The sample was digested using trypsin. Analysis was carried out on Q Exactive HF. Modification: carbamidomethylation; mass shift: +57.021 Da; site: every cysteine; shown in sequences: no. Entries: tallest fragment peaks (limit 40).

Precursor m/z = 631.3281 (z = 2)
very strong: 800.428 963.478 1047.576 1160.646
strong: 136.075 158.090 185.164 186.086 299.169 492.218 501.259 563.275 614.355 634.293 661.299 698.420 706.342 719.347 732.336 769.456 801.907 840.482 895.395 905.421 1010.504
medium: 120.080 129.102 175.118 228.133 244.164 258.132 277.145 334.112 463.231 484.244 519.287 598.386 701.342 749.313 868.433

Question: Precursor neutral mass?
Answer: Applying (m/z − 1.00728) × 2 yields 1260.642 Da.

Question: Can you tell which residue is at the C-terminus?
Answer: Lysine, symbol K.

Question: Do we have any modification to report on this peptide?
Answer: The answer is no.

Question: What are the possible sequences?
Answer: NALYWIQEPK
Conf.: 0.99

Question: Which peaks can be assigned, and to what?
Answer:
m/z 244.164: y2
m/z 501.259: y4
m/z 614.355: y5
m/z 800.428: y6
m/z 963.478: y7
m/z 186.086: b2
m/z 299.169: b3
m/z 129.102: y1-H2O
m/z 484.244: y4-NH3
m/z 158.090: a2
m/z 463.231: internal LYW
m/z 136.075: Imm-Y